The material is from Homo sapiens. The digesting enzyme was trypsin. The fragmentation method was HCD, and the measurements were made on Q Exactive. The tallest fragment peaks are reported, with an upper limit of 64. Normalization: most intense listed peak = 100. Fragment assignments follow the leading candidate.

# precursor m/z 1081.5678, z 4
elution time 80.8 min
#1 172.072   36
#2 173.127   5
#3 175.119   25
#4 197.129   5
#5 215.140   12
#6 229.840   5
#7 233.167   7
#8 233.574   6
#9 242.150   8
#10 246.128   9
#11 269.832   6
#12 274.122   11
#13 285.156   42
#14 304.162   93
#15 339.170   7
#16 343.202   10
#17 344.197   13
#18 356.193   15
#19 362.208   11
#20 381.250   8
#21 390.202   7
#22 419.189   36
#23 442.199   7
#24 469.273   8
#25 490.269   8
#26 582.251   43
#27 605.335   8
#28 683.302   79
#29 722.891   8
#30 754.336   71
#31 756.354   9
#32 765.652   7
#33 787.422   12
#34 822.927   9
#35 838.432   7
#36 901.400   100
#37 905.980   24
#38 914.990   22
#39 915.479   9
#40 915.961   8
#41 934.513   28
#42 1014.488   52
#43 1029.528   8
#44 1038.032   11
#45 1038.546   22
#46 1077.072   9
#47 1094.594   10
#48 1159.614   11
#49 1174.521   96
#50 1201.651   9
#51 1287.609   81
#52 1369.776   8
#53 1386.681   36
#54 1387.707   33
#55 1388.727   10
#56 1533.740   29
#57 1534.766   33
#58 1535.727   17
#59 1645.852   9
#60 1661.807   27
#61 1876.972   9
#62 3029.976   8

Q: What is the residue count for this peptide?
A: Length: 39 residues.

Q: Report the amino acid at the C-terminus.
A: Arginine, i.e. R.

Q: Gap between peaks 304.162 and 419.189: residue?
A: A difference of 115.027 is observed; it matches aspartate (D), residue mass 115.027.

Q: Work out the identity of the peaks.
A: 175.119 y1 +R, 304.162 y2 +E, 419.189 y3 +D, 582.251 y4 +Y, 683.302 y5 +T, 754.336 y6 +A, 901.400 y7 +F, 1014.488 y8 +I, 1174.521 y9 +C(+57.02), 1287.609 y10 +L, 1386.681 y11 +V, 1533.740 y12 +F, 1661.807 y13 +Q, 172.072 b2 +GN, 285.156 b3 +L, 356.193 b4 +A, 469.273 b5 +L, 934.513 b9, 722.891 b15^2, 787.422 b16^2 +Q(+0.98), 1038.032 b21^2, 1094.594 b22^2 +I, 442.199 y7-18^2, 339.170 b4-17, 1369.776 b14-18, 914.990 b19-18^2, 915.479 b19-17^2, 1029.528 b21-17^2, 1159.614 b23-17^2, 1077.072 precursor-18^4, 197.129 TL-18 internal, 215.140 TL internal, 242.150 LQ internal, 246.128 LC(+57.02)-28 internal, 274.122 LC(+57.02) internal, 344.197 FLT-18 internal, 362.208 FLT internal, 390.202 EIF internal, 490.269 TLQF internal

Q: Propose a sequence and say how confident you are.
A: GNLALNTLHPAVSVGQ(+0.98)ATTVEIFLTLQFVLC(+57.02)IFATYDER
Certainty: 85%
Competing matches: another sequence or form (15%)

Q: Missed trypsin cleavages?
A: It has none.

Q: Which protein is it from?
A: Lens fiber major intrinsic protein (MIP, P30301), residues 114 to 152.